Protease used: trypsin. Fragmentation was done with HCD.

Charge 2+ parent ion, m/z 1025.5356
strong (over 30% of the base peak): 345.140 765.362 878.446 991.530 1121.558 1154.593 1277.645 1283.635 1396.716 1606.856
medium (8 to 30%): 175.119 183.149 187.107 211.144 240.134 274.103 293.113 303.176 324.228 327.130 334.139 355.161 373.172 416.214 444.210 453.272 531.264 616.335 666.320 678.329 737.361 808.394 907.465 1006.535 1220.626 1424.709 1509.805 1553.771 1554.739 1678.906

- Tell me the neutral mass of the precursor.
  2049.057 Da, from (m/z − 1.00728) × 2.

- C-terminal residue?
  R = arginine.

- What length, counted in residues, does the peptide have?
  Length: 18 residues.

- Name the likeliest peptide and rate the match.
  VSADAPLLEYLISFNQNR 99%

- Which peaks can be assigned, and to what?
  765.362,y6+
1606.856,y13+
1283.635,y10+
878.446,y7+
1154.593,y9+
1396.716,y11+
991.530,y8+
345.140,SADA internal
274.103,SAD internal
211.144,PL internal
678.329,y5+
531.264,y4+
324.228,PLL internal
1509.805,y12+
453.272,PLLE internal
183.149,PL-CO internal
373.172,b4+
175.119,y1+
355.161,b4-H2O+
616.335,PLLEY internal
444.210,b5+
187.107,b2+
293.113,EY internal
240.134,b3-H2O+
416.214,a5+

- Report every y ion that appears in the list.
  y1, y4, y5, y6, y7, y8, y9, y10, y11, y12 and y13.

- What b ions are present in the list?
  b2, b4 and b5.